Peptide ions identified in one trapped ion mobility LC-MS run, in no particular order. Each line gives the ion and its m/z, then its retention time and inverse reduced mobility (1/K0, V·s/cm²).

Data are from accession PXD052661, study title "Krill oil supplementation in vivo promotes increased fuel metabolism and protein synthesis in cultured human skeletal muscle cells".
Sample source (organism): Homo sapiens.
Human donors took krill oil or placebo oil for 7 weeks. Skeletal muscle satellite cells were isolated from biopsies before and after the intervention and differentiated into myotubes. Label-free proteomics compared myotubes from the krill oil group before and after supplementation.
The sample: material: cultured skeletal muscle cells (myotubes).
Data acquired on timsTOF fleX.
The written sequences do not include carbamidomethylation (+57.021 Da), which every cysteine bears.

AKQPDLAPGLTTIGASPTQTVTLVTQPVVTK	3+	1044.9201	42.2	1.011
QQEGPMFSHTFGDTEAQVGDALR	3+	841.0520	33.1	0.876
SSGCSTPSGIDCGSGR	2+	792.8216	9.6	0.904
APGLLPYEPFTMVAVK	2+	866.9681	50.2	1.055
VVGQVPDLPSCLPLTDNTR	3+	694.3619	39.8	0.883
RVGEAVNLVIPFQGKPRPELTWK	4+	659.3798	34.5	0.888
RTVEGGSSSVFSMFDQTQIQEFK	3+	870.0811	41.3	0.875
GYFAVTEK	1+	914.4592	17.1	1.273
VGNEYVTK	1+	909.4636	8.4	1.260
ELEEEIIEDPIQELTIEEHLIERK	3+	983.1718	50.9	0.941
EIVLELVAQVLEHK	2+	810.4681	57.2	0.996
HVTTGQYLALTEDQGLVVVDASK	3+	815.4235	35.9	0.947
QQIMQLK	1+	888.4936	15.5	1.250
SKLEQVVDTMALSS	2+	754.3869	33.6	0.932
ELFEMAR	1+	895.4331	23.6	1.252
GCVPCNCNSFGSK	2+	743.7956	12.1	0.894
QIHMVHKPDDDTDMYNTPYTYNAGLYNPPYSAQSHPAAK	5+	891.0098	26.4	0.957
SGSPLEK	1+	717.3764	10.1	1.100
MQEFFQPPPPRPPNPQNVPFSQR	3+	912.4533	33.7	0.898
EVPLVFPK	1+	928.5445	30.1	1.266
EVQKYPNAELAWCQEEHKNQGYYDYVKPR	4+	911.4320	24.4	0.988
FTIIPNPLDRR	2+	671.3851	32.2	0.915
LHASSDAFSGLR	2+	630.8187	17.0	0.864
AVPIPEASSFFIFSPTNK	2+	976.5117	53.2	1.056
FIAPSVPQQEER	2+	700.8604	21.3	0.890
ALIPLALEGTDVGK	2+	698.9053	40.2	0.912
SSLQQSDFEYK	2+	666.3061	17.8	0.898
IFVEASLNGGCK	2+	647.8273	23.3	0.867
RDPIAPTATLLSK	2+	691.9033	23.1	0.905
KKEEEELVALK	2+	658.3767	12.4	0.887
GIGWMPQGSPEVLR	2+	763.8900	35.4	0.923
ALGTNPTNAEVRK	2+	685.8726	9.2	0.892
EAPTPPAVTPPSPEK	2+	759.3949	20.7	0.923
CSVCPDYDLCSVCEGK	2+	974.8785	24.7	1.022
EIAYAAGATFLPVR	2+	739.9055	37.3	1.012
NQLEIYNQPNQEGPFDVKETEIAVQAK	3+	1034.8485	34.6	0.963
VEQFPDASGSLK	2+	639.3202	20.3	0.857
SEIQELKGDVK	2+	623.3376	13.5	0.865
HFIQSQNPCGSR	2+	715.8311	8.7	0.886
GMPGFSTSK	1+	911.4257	15.4	1.262
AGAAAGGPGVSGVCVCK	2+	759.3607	16.2	0.913
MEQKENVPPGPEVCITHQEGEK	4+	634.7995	16.7	0.863
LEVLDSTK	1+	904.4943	16.3	1.257
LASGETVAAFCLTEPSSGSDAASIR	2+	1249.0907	35.2	1.129
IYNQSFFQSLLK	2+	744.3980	44.0	0.931
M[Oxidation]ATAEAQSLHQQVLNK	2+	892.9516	13.6	1.068
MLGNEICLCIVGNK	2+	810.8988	36.5	0.955
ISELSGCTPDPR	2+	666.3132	16.0	0.857